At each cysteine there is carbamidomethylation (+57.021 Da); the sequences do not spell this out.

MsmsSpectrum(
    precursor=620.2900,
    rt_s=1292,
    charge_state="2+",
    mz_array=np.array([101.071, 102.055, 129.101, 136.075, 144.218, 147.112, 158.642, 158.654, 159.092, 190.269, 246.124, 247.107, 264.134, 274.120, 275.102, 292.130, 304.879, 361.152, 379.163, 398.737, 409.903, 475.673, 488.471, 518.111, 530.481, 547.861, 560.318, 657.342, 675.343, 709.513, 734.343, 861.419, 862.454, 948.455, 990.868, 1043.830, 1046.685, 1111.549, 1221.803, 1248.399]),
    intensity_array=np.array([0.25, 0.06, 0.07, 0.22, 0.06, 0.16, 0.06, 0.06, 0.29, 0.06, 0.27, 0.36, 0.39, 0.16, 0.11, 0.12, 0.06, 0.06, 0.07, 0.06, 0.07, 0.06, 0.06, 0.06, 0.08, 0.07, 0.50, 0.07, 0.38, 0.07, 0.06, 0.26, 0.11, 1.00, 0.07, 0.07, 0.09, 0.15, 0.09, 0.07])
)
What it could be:
1) QYSWDQREK (confidence 99%)
Formula: C54H78N16O18; Bonds covered: 5 of 8; Protein: Protein XRP2 (RP2, O75695); Species: Homo sapiens; Observed mass: 1238.565 Da; Order not shown by the fragments: Q1-Y2, Q6-E8
Identified fragments:
| m/z | ion |
|---|---|
| 101.071 | a1 |
| 102.055 | immonium E |
| 129.101 | y1-H2O |
| 136.075 | immonium Y |
| 147.112 | y1 |
| 159.092 | immonium W |
| 264.134 | a2 |
| 274.120 | b2-H2O |
| 275.102 | b2-NH3 |
| 292.130 | b2 |
| 361.152 | b3-H2O |
| 379.163 | b3 |
| 560.318 | y4 |
| 675.343 | y5 |
| 861.419 | y6 |
| 948.455 | y7 |

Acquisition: Species: Homo sapiens. The digesting enzyme was trypsin. Fragmentation by HCD.